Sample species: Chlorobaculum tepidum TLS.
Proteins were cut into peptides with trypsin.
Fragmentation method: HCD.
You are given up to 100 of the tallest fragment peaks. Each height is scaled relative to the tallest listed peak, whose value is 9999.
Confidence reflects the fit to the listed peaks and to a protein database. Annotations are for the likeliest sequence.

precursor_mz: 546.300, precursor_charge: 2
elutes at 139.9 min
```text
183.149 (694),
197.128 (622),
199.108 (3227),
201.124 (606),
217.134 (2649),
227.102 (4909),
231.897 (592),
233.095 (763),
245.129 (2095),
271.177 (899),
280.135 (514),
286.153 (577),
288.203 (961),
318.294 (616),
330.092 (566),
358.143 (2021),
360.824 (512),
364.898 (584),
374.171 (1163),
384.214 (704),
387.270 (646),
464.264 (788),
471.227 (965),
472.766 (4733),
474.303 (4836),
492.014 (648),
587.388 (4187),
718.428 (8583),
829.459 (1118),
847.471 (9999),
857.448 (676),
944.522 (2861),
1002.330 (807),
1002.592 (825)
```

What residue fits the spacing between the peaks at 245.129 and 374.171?
The residue mass of glutamate (E) is 129.043, which matches the gap of 129.042.

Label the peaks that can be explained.
288.203: y2 +LR, 387.270: y3 +V, 474.303: y4 +S, 587.388: y5 +I, 718.428: y6 +M, 847.471: y7 +E, 944.522: y8 +P, 472.766: y8++, 245.129: b2 +FP, 374.171: b3 +E, 271.177: y2-NH3, 829.459: y7-H2O, 217.134: a2, 199.108: internal PE-CO, 201.124: internal IS, 227.102: internal PE, 358.143: internal PEM, 471.227: internal PEMI

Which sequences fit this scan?
FPEMISVLR (99%)

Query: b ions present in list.
b2 and b3.